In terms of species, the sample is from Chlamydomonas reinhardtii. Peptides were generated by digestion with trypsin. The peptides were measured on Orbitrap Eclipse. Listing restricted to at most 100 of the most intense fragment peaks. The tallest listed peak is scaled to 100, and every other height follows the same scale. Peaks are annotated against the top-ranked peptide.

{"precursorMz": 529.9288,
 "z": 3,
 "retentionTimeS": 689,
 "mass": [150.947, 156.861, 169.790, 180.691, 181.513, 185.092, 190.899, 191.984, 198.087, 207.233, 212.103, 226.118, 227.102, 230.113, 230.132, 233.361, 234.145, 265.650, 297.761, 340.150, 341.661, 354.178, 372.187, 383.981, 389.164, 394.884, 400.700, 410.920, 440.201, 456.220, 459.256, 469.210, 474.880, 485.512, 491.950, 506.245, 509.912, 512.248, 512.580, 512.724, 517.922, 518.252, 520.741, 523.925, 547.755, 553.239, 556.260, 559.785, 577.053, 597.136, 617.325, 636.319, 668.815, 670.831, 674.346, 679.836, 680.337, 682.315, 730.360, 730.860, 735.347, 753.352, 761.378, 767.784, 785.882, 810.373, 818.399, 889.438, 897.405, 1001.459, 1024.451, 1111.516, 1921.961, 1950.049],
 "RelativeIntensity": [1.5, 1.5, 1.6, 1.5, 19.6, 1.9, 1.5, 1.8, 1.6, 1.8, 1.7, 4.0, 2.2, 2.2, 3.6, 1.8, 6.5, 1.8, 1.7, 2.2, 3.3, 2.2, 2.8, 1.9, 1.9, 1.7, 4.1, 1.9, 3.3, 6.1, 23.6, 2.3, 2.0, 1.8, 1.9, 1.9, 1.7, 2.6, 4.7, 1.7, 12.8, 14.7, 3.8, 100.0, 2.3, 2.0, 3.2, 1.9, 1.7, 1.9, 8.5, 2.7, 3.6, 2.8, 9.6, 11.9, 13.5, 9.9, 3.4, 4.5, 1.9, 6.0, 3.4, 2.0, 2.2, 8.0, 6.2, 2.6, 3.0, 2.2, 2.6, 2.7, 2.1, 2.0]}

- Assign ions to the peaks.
  234.145 → y2
459.256 → y4
230.132 → y4²⁺
265.650 → y5²⁺
617.325 → y6
674.346 → y7
761.378 → y8
818.399 → y9
889.438 → y10
636.319 → y13²⁺
679.836 → y14²⁺
730.360 → y15²⁺
230.113 → b2
372.187 → y8-H2O²⁺
400.700 → y9-H2O²⁺
1001.459 → y11-NH3
670.831 → y14-H2O²⁺
212.103 → b2-H2O
456.220 → b4-NH3
682.315 → b6-NH3
341.661 → b6-NH3²⁺
753.352 → b7-NH3
810.373 → b8-NH3
897.405 → b9-NH3
520.741 → b11-H2O²⁺
1111.516 → b12-H2O
556.260 → b12-H2O²⁺
668.815 → b14-H2O²⁺
523.925 → parent-H2O³⁺
226.118 → internal PQ
227.102 → internal PE
680.337 → y14²⁺ 13C
730.860 → y15²⁺ 13C

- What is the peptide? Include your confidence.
  QTSRPEAGSGSAPQSK
Confidence: high

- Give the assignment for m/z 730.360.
  The annotation at m/z 730.360 is y15²⁺, which stands for the last 15 residues (TSRPEAGSGSAPQSK), charge 2+.

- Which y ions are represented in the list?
  y2, y4, y5, y6, y7, y8, y9, y10, y13, y14 and y15.

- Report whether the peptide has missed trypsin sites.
  There are none.